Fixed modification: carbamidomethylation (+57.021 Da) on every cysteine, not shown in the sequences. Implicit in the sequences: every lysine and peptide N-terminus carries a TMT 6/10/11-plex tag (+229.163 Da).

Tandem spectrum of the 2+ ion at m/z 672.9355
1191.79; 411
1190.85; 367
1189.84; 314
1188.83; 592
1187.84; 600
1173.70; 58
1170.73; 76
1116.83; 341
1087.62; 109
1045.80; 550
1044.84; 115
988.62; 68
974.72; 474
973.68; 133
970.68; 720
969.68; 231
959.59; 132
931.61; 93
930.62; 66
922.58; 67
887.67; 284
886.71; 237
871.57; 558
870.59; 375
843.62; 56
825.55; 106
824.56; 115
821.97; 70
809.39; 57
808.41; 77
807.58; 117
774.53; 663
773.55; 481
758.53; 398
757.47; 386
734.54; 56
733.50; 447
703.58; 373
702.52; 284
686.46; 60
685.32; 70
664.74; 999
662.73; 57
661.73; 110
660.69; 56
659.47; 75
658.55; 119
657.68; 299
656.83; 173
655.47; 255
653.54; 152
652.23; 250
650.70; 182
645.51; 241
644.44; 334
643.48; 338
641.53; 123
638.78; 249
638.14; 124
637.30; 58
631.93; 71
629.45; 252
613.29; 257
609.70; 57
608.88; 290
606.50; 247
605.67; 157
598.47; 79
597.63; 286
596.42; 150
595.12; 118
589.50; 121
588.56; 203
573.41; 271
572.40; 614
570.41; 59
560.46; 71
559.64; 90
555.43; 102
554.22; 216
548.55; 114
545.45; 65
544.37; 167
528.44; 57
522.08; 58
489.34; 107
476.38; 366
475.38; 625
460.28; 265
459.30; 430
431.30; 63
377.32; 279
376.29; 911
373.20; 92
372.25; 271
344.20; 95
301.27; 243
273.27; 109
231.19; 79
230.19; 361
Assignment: AASIANIVK (99%)
Chemical formula: C55[13C]8H111N13[15N]2O16
Monoisotopic mass: 1343.8542 Da
Error: +1.6 ppm
From protein: T-complex protein 1 subunit alpha (TCP1, P17987)
Residues: 25-33
Taxon: Homo sapiens
Precursor neutral mass: 1343.856 Da
Residues the ladder does not order: none
Assigned peaks:
- 273.27: a1
- 301.27: b1
- 344.20: a2
- 372.25: b2
- 373.20: b2 M+1
- 376.29: y1
- 377.32: y1 M+1
- 431.30: a3
- 459.30: b3
- 475.38: y2
- 544.37: a4
- 570.41: y3-18
- 572.40: b4
- 573.41: b4 M+1
- 588.56: y3
- 643.48: b5
- 702.52: y4
- 757.47: b6
- 773.55: y5
- 870.59: b7
- 886.71: y6
- 969.68: b8
- 973.68: y7
- 1044.84: y8

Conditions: The sample originates from Homo sapiens. Sample details: run type: fraction series; strain: Jurkat; material: cells; health: T-cell acute lymphoblastic leukemia cell line; time: 4 hours; tmt channels: vehicle (DMSO) x3, ALV1 1 µM, ALV2 1 µM; fraction: 13. The proteins had been digested by trypsin. Instrument used: Orbitrap Fusion Lumos. Fragmentation used: CID. MS2 resolution: low (0.5 m/z tolerance).